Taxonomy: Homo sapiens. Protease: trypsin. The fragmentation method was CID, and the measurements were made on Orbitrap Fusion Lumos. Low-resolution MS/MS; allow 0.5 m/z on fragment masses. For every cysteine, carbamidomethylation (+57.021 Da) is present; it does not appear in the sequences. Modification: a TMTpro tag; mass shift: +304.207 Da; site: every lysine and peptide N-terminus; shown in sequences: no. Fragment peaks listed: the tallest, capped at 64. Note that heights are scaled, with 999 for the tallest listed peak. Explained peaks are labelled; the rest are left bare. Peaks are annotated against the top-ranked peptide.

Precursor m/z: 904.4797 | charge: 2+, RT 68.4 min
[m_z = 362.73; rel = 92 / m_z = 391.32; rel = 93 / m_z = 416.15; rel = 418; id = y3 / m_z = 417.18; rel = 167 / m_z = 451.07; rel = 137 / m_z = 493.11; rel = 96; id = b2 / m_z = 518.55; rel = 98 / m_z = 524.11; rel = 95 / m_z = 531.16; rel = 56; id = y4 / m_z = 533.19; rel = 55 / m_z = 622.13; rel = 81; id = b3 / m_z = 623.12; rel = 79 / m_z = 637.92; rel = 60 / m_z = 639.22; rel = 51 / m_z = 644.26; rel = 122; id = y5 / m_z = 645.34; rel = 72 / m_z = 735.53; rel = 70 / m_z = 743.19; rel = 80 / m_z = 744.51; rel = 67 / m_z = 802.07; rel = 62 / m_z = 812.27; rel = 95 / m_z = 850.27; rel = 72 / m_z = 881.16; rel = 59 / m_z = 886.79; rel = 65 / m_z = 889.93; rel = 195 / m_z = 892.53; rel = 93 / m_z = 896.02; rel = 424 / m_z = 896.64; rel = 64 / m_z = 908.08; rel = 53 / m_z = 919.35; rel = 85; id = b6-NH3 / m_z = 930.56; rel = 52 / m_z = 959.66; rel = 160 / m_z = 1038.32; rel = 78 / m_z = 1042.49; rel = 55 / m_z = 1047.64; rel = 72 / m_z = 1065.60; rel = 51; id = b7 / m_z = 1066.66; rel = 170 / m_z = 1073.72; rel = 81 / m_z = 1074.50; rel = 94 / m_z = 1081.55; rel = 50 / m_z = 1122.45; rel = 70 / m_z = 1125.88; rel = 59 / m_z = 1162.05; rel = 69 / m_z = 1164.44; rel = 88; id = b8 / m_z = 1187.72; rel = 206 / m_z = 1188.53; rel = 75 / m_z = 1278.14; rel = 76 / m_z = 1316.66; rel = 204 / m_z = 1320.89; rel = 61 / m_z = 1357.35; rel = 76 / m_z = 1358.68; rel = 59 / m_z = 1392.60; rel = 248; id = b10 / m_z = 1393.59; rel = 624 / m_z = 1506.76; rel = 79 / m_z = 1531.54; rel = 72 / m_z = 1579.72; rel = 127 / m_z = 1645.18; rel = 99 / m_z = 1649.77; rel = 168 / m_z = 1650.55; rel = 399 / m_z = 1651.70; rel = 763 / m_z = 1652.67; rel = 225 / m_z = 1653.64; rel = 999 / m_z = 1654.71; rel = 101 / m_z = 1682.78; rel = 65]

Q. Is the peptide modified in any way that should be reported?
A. No.

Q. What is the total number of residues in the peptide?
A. 13 residues in total.

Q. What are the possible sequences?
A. GMELNSEVLDIQR (prob. 0.99)

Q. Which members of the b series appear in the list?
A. b2, b3, b7, b8 and b10.

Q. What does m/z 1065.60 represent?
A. mz=1065.60; ion=b7; description=the first 7 residues (GMELNSE), charge 1+

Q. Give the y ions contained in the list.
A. y3, y4 and y5.